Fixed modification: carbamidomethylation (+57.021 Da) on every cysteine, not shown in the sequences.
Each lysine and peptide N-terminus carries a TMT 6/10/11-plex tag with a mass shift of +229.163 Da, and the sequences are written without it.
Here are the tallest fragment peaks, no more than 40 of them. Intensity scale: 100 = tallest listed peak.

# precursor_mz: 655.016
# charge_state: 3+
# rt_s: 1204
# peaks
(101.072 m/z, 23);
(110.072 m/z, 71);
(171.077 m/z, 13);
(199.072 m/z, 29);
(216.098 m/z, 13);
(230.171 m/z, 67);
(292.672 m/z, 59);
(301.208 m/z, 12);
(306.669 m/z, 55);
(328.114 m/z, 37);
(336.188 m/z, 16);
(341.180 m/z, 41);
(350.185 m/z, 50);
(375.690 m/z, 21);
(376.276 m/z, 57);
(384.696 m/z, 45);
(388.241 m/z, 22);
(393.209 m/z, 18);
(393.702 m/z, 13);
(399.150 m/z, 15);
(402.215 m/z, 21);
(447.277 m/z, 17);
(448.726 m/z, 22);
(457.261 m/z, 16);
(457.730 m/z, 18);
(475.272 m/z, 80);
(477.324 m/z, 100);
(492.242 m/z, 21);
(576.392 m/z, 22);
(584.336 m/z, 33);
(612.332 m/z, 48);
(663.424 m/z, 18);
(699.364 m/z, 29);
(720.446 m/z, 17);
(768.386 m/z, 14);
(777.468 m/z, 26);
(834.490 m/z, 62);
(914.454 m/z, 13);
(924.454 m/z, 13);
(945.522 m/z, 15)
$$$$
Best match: ASSHSSQSQGGGSVTK
Match confidence: 99%
Modifications: only the fixed ones
Theoretical neutral mass: 1962.0172 Da
Source protein: Prelamin-A/C (Lmna, P48678)
Residues: 402-417
Species: Mus musculus
Stretches of unproven order: S8-Q9
What each peak is:
477.324  y2
475.272  b3
110.072  imm(H)
230.171  whole tag
834.490  y7
376.276  y1
306.669  b4^2
350.185  b5^2
612.332  b4
384.696  b6-18^2
341.180  b5-18^2
584.336  a4
699.364  b5
777.468  y6
101.072  imm(Q)
448.726  b7-18^2
576.392  y3
388.241  b2
492.242  b8-18^2
457.730  b7^2
663.424  y4
447.277  a3
720.446  y5
457.261  b3-18
945.522  y8-17
768.386  b6-18
393.702  b6^2
914.454  b7
216.098  internal SQ
301.208  b1

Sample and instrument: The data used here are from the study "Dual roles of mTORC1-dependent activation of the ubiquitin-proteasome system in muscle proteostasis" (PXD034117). Taxonomy: Mus musculus. Sample details: material: skeletal muscle. The proteins underwent trypsin digestion. The mass spectrometer used for acquisition was Q Exactive HF.